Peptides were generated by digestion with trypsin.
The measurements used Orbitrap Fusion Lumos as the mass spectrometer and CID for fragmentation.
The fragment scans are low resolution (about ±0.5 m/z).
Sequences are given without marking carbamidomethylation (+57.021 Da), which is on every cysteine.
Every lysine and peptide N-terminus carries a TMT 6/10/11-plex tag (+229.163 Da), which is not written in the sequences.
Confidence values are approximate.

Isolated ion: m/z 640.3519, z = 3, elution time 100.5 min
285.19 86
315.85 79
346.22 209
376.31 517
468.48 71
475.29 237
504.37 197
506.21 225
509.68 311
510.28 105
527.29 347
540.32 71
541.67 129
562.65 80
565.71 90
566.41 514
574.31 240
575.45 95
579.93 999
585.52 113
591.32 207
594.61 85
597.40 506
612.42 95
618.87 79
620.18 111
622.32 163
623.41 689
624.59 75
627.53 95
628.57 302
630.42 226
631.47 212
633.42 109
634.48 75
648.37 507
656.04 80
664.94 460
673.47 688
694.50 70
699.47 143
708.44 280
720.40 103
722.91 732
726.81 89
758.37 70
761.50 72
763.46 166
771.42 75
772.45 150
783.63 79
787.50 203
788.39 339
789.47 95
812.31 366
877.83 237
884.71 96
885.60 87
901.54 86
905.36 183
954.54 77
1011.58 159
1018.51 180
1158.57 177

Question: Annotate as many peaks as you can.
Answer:
m/z 376.31: y1 +K
m/z 504.37: y2 +Q
m/z 591.32: y3 +S
m/z 648.37: y4 +G
m/z 761.50: y5 +L
m/z 633.42: b3 +FQQ
m/z 720.40: b4 +S
m/z 954.54: b6 +SF
m/z 1011.58: b7 +G
m/z 506.21: b7++
m/z 1158.57: b8 +F
m/z 579.93: b8++
m/z 664.94: b10++ +LG
m/z 574.31: y3-NH3
m/z 630.42: y4-H2O
m/z 627.53: b9-H2O++
m/z 656.04: b10-H2O++
m/z 575.45: y3-NH3 13C

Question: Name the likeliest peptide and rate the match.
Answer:
#1 FQQSSFGFLGSQK	99%